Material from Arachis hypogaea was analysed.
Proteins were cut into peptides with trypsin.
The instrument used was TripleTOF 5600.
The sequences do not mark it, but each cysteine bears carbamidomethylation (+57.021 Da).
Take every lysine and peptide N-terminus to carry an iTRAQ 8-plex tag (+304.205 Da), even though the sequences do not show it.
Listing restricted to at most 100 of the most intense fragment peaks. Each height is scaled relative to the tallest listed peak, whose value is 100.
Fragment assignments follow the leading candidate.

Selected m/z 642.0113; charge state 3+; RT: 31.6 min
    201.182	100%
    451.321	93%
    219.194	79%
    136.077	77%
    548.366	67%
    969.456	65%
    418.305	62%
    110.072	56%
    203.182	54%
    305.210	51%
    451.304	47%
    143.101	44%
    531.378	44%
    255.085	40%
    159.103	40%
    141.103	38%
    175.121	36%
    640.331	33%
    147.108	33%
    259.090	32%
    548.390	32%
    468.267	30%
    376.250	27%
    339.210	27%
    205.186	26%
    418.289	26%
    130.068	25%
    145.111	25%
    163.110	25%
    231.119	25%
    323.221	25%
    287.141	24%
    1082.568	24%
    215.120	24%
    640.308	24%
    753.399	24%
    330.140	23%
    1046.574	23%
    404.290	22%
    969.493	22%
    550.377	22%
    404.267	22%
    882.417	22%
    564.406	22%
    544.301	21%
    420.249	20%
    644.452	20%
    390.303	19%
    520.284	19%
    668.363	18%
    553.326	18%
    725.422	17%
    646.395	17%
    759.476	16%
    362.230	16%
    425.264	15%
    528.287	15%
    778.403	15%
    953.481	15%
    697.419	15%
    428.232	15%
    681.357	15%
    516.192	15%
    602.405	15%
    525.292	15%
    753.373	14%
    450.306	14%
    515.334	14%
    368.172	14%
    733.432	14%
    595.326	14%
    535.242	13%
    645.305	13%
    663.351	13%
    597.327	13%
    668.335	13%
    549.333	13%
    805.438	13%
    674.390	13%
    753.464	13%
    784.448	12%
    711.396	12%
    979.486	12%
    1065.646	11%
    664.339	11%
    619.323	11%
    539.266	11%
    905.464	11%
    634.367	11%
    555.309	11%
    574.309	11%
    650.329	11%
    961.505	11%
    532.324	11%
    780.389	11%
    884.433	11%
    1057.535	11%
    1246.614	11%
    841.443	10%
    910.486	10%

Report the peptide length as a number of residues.
11 amino acid residues.

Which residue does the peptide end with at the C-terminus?
Residue: lysine (K).

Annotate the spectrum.
y1	451.321
y2	548.366
b1	468.267
b2	525.292
b3	640.331
b4	753.399
b6	969.493
b7	1082.568
Y immonium	136.077
intact tag	305.210

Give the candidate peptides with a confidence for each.
  YGDITDLYMPK (0.99)

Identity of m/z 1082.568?
You are looking at b7 at m/z 1082.568, which corresponds to the first 7 residues (YGDITDL), charge 1+.

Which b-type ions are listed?
b1, b2, b3, b4, b6 and b7.

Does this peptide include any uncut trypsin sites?
Count: 0.

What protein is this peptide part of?
RRM domain-containing protein (Ahy_B05g079566, A0A444ZAA2), residues 543 to 553 (other genes whose proteins hold it: 3).